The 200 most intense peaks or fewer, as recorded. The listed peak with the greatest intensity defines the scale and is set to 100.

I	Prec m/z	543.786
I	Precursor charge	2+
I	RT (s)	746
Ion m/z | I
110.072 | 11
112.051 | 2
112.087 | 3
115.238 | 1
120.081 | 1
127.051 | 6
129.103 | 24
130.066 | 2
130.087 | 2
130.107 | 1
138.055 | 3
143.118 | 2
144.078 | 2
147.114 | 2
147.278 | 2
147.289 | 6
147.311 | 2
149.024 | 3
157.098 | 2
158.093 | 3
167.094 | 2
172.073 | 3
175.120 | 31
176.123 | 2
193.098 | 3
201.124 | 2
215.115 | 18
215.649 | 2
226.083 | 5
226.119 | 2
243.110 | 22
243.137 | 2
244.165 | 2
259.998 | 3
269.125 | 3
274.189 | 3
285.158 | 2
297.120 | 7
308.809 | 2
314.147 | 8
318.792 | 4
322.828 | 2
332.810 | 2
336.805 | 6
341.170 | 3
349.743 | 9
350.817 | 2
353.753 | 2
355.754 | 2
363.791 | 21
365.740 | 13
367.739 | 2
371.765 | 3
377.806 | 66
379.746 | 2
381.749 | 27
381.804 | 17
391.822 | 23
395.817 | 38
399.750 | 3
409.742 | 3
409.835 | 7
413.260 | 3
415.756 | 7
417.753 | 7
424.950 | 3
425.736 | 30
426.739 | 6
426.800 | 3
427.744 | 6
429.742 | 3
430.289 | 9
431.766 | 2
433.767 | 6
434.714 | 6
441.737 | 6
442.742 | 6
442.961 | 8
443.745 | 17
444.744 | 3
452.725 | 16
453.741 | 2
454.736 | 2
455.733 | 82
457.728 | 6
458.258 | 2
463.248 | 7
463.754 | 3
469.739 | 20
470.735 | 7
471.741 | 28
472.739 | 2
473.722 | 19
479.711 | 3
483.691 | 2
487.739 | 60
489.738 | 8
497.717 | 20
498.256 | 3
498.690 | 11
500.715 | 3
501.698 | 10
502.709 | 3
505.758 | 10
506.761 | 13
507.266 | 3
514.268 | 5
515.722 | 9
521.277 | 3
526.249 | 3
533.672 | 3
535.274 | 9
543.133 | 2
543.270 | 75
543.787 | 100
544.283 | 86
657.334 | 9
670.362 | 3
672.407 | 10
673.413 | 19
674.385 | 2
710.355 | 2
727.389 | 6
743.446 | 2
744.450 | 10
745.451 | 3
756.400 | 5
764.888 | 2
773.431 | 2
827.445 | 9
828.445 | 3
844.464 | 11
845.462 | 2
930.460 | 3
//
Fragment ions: 175.120 y1 +R; 430.289 y3 +VR; 773.431 y6 +VED; 844.464 y7 +A; 458.258 y8²⁺ +A; 172.073 b1 +[Carbamidomethyl]-N; 243.110 b2 +A; 314.147 b3 +A; 158.093 y1-NH3; 413.260 y3-NH3; 657.334 y5-NH3; 756.400 y6-NH3; 827.445 y7-NH3; 226.083 b2-NH3; 297.120 b3-NH3; 144.078 a1; 215.115 a2; 535.274 prec-NH3²⁺; 543.787 prec²⁺; 112.087 imm R-NH3; 176.123 y1 isotope; 544.283 prec²⁺ isotope; 828.445 y7-NH3 isotope; 845.462 y7 isotope
Putative peptide: [Carbamidomethyl]-NAAVEDVRR
Posterior probability: 65%
Next best: none close

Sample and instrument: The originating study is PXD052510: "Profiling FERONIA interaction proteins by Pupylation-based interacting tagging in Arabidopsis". The biological source of the sample is Arabidopsis thaliana. Sample details: strain: Col-0; extract: anti-FLAG immunoprecipitation of pupylated proteins. Cleaved with trypsin. Recorded with HCD fragmentation (instrument: Orbitrap Fusion Lumos).